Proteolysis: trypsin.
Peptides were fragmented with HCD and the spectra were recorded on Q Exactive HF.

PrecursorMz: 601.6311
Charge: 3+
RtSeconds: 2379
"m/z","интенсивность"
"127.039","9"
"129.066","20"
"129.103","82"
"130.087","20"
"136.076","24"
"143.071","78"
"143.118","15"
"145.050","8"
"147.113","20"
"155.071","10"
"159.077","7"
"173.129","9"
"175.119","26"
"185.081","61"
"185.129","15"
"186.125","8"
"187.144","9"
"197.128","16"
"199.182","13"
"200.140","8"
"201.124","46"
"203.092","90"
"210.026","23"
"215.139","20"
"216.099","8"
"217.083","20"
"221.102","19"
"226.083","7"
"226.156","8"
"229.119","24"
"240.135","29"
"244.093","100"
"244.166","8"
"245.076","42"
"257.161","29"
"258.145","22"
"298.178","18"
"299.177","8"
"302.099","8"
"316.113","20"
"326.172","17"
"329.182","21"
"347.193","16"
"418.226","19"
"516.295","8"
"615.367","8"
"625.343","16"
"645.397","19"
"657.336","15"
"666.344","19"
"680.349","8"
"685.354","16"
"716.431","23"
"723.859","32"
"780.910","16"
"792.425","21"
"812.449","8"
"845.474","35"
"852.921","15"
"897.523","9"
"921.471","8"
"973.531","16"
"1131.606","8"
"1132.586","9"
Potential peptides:
- AGDLDEASAQEAVKAAEK - firm
Molecular formula: C74H123N21O31
Calculated mass: 1801.8694 Da
Mass error: +1.2 ppm
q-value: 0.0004
Observed mass: 1801.871 Da
Order not fixed by the main ion series: A1-G2, E6-A7, S8-A9, V13-K14, A16-E17
Peak annotations: b3+ 244.093; y1-H2O+ 129.103; y8+ 845.474; y14++ 723.859; y7+ 716.431; y2-H2O+ 258.145; y3-H2O+ 329.182; internal DEA 316.113; y1+ 147.113; y1-NH3+ 130.087; b2+ 129.066; y13++ 666.344; y6+ 645.397; y4+ 418.226; y9+ 973.531; y3+ 347.193; y13-H2O++ 657.336; y11+ 1131.606; a3+ 216.099; b3-H2O+ 226.083